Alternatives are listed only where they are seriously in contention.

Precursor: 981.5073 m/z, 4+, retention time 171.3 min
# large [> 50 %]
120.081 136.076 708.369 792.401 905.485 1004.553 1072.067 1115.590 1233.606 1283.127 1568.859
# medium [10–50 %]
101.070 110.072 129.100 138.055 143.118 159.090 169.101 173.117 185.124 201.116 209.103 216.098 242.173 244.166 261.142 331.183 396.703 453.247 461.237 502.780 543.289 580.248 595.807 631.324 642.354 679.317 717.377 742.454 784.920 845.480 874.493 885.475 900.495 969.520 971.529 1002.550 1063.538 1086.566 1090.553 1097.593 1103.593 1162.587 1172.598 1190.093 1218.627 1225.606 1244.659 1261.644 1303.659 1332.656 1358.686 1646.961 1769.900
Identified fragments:
y5 543.289
y6 +V 642.354
y9 +DIV 969.520
y11 +GA 1097.593
y12 +F 1244.659
y13 +N 1358.686
y15 +PL 1568.859
y15++ 784.920
y17 +SN 1769.900
y17++ 885.475
y20++ +PYI 1072.067
y21++ +S 1115.590
b2 +HA 209.103
b6 580.248
b7 +V 679.317
b8 +I 792.401
b8++ 396.703
b9 +L 905.485
b9++ 453.247
b10 +V 1004.553
b10++ 502.780
b12 +VD 1218.627
b14++ +NT 717.377
y20-NH3++ 1063.538
b14-H2O++ 708.369
internal-NT 216.098
internal-LSPY 461.237
immonium Q 101.070
immonium H 110.072
immonium F 120.081
immonium Y 136.076
Peptide call: HAAGQDVILVVDNTFLSPYISNPLNFGADIVVHSATK - very likely, 90%
Formula: C178H276N46O54
Monoisotopic mass: 3922.0265 Da
Matched intensity: 58%
Backbone bonds with an ion: 18 of 36
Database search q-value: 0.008
From protein: Cystathionine gamma-lyase (CYS3, P31373)
Precursor neutral mass: 3922.000 Da
Residues the ladder does not order: H1-A2, A3-D6, V11-D12, N13-T14, F15-L16, P18-I20, S21-N22, P23-L24, G27-A28, D29-V31, H33-K37

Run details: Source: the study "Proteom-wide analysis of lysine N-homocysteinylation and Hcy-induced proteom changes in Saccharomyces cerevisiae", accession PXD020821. Trypsin digestion after TCEP/MMTS or DTT/iodoacetamide; 8-plex iTRAQ labelling for quantification; high-pH reversed-phase fractionation into 18 fractions; nano-LC RP-18, 0-35% acetonitrile over 160 min; Q Exactive data-dependent MS/MS. Peptides were produced with trypsin as the protease. MS used: Q Exactive.